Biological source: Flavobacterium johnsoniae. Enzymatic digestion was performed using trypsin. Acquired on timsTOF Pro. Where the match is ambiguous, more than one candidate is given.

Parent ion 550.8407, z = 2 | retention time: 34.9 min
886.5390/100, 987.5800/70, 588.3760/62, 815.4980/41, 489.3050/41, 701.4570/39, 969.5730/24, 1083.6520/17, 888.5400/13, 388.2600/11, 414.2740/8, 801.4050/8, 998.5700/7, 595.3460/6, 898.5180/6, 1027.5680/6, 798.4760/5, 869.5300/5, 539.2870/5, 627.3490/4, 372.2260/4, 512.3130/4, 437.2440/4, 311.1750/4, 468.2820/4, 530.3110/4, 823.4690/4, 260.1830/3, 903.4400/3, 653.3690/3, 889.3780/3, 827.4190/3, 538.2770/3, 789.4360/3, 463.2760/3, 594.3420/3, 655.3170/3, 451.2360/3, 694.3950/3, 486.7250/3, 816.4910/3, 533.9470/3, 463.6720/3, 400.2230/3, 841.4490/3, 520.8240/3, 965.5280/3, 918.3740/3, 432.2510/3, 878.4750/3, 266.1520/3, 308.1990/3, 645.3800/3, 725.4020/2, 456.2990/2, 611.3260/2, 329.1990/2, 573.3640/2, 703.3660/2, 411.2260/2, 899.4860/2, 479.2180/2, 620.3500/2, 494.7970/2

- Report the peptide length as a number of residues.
  Length: 11 residues.

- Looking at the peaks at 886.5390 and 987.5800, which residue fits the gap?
  The observed gap, 101.0410, agrees with the residue mass of threonine (T), 101.0477.

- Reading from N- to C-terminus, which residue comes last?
  It is lysine (K).

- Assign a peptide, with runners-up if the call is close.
  ITANLVTGALK (very high, 99%)

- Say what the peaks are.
  886.5390  y9
987.5800  y10
588.3760  y6
815.4980  y8
489.3050  y5
701.4570  y7
969.5730  y10-18
388.2600  y4
595.3460  b6-17
798.4760  y8-17
372.2260  a4
823.4690  b9-18
400.2230  b4